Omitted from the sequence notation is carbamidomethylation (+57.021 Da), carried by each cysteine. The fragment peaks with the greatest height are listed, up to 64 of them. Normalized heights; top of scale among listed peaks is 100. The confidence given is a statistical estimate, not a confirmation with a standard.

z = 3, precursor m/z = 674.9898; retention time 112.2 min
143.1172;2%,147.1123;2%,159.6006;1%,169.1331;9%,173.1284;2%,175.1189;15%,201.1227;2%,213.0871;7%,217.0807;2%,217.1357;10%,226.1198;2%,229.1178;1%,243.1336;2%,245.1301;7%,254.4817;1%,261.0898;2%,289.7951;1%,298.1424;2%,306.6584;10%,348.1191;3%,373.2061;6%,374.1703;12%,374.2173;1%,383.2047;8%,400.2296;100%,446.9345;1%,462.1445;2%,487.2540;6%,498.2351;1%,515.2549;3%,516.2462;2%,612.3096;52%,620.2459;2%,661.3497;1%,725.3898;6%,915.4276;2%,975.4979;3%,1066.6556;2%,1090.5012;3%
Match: IMELMDTVDSYIPDPQR - 0.99
Molecular formula: C87H139N21O30S2; Monoisotopic mass: 2021.9438 Da; Mass error: +1.9 ppm; Backbone bonds with an ion: 10 of 16; Order not fixed by the main ion series: I1-M2, M5-V8, S10-Y11, P15-Q16
Annotation: 175.1189 y1, 400.2296 y3, 515.2549 y4, 612.3096 y5, 306.6584 y5²⁺, 725.3898 y6, 975.4979 y8, 1090.5012 y9, 245.1301 b2, 374.1703 b3, 487.2540 b4, 383.2047 y3-NH3, 498.2351 y4-NH3, 298.1424 y5-NH3²⁺, 915.4276 b8-H2O, 217.1357 a2, 173.1284 internal-TV-CO, 201.1227 internal-TV, 213.0871 internal-PD, 217.0807 internal-DT, 226.1198 internal-PQ, 243.1336 internal-EL, 261.0898 internal-ME, 348.1191 internal-MDT

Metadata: Experimental condition: organism: human gut metagenome; material: feces. The proteins had been digested by trypsin. Spectra were acquired on Q Exactive HF.